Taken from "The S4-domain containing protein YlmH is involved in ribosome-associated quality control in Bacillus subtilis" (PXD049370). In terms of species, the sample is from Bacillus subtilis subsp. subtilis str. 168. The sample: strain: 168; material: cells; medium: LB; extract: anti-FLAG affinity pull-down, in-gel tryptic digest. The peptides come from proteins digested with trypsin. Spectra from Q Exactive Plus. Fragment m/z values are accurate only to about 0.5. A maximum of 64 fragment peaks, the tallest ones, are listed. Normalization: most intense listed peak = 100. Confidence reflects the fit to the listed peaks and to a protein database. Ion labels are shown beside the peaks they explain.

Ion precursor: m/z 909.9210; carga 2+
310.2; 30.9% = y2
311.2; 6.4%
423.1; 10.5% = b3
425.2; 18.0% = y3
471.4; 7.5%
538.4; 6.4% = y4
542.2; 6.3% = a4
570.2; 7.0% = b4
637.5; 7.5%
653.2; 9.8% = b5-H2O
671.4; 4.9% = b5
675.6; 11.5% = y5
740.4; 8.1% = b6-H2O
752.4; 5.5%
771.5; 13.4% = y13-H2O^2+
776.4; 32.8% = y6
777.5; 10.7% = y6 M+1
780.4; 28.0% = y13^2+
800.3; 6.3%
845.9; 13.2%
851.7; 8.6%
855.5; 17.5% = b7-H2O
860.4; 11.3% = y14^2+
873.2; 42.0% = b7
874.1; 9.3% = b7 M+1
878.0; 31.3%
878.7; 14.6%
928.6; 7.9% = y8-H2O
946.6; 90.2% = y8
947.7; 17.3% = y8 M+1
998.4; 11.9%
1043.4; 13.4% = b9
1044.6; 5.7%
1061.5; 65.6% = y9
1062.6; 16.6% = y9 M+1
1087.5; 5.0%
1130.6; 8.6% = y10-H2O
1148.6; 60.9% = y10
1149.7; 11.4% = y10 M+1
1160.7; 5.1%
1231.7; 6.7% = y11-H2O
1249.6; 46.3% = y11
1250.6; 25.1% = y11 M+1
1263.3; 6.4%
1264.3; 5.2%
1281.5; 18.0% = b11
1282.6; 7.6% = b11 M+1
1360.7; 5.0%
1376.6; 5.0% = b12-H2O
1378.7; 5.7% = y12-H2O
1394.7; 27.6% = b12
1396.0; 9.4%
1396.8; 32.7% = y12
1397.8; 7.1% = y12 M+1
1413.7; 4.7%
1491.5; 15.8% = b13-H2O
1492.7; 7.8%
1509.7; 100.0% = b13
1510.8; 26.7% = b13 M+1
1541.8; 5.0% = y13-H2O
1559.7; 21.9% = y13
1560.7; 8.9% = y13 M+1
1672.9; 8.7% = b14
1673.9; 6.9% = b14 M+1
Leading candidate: VC(+57.02)YFTSN(+0.98)GITHIDYK, 0.99
PTMs: carbamidomethylation on C2 and deamidation on N7
Molecular formula: C82H119N19O26S
Calculated monoisotopic mass: 1817.8294 Da
Intensity explained: 85%
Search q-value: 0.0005
Source protein: Small ribosomal subunit protein bS18 (rpsR, P21475)
Residues: 15-29
Species: Bacillus subtilis
Measured neutral mass: 1817.827 Da
Order not fixed by the main ion series: G8-I9